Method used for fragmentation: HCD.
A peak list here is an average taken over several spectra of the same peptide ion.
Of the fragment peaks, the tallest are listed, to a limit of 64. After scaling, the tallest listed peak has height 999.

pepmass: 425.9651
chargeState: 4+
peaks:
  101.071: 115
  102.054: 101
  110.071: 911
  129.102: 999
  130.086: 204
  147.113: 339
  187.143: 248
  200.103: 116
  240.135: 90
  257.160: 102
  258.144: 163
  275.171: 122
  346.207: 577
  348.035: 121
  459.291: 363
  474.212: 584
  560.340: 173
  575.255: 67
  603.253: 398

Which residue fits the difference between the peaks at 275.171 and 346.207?
For a gap of 71.036, the match is alanine (A), with residue mass 71.037.

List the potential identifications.
RMADEHGTDKTIAQK
Estimated probability: 99%

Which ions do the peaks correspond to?
y1 (147.113), y2 (275.171), y3 (346.207), y4 (459.291), y5 (560.340), b4 (474.212), b5 (603.253), y1-H2O (129.102), y1-NH3 (130.086), y2-H2O (257.160), y2-NH3 (258.144), a5 (575.255), int. AQ (200.103), imm(Q) (101.071), imm(E) (102.054), imm(H) (110.071)

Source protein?
Glycerol-3-phosphate acyltransferase (plsB, P0A7A7), residues 175 to 189.

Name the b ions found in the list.
b4 and b5.

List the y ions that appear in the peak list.
y1, y2, y3, y4 and y5.

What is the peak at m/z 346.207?
At m/z 346.207: y3, corresponding to the last 3 residues (AQK), charge 1+.